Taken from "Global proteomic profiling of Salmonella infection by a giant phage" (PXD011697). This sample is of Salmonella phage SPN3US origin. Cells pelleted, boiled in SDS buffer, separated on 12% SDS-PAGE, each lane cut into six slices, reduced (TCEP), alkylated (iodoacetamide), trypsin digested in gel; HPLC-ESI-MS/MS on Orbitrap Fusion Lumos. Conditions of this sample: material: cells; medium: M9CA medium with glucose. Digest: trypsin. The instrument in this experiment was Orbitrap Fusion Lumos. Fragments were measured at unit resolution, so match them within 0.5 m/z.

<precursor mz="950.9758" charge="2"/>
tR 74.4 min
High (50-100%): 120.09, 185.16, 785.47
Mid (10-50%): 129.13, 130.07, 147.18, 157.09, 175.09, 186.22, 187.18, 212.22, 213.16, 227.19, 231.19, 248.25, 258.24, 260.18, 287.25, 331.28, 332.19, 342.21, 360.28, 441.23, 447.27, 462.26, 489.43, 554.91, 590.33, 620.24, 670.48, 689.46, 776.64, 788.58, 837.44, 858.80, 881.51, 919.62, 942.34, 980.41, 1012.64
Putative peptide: ALFPDETDSHVVQMALK, 99%
Formula: C84H133N21O27S
Monoisotopic mass: 1899.9400 Da
Share of listed intensity explained: 56%
Bond coverage: 10 of 16
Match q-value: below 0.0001
Protein match: Uncharacterized protein (SPN3US_0231, G5DEX4)
Protein positions: 33-49
Species: Salmonella phage
Measured neutral mass: 1899.937 Da
Residues whose order the peaks leave open: A1-L2, P4-D8, S9-H10
Matched peaks: 147.18 y1; 260.18 y2; 331.28 y3; 462.26 y4; 590.33 y5; 689.46 y6; 788.58 y7; 1012.64 y9; 785.47 y14^2+; 185.16 b2; 332.19 b3; 129.13 y1-H2O; 670.48 y12-H2O^2+; 157.09 a2; 942.34 parent-H2O^2+; 120.09 immonium F